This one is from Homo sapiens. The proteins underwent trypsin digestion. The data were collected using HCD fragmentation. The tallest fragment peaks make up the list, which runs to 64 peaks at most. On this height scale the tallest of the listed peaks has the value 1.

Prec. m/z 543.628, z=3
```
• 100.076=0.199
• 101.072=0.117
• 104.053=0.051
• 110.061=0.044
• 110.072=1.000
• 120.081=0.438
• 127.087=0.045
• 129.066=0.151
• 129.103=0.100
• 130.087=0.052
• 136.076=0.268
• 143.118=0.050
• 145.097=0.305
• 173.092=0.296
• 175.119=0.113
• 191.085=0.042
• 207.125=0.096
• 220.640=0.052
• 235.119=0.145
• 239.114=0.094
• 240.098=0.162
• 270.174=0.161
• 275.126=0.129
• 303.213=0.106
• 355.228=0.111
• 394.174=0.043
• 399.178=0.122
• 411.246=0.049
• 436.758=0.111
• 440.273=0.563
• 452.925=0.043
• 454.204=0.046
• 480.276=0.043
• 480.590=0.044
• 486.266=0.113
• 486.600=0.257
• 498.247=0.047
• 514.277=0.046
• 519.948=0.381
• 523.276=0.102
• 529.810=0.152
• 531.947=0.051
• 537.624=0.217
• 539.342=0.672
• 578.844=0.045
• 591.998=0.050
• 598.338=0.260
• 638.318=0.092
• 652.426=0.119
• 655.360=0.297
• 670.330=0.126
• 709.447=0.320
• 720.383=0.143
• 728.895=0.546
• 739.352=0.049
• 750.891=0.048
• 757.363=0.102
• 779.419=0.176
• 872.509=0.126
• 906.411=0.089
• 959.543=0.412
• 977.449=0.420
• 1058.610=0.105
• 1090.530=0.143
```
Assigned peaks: 303.213 [y2 +RK]; 440.273 [y3 +H]; 220.640 [y3 2+]; 539.342 [y4 +V]; 270.174 [y4 2+]; 652.426 [y5 +I]; 709.447 [y6 +G]; 355.228 [y6 2+]; 872.509 [y7 +Y]; 436.758 [y7 2+]; 959.543 [y8 +S]; 480.276 [y8 2+]; 1058.610 [y9 +V]; 529.810 [y9 2+]; 598.338 [y10 2+ +H]; 655.360 [y11 2+ +N]; 728.895 [y12 2+ +F]; 486.266 [y12 3+]; 779.419 [y13 2+ +T]; 519.948 [y13 3+]; 173.092 [b2 +AT]; 670.330 [b6]; 757.363 [b7 +S]; 977.449 [b9 +YG]; 1090.530 [b10 +I]; 129.103 [y1-H2O]; 130.087 [y1-NH3]; 720.383 [y12-NH3 2+]; 739.352 [b7-H2O]; 145.097 [a2]; 537.624 [precursor-H2O 3+]; 399.178 [int FNH]; 498.247 [int FNHV]; 110.072 [immonium H]; 120.081 [immonium F]; 136.076 [immonium Y]
Proposed peptide: ATFNHVSYGIVHRK
Confidence: 0.99
Also possible: none close
Modified residues: none
Calculated mass: 1627.8583 Da
Explained intensity: 78%
Bonds covered: 12 of 13
Taxon: Homo sapiens
Measured neutral mass: 1627.862 Da
Residues whose order the peaks leave open: R13-K14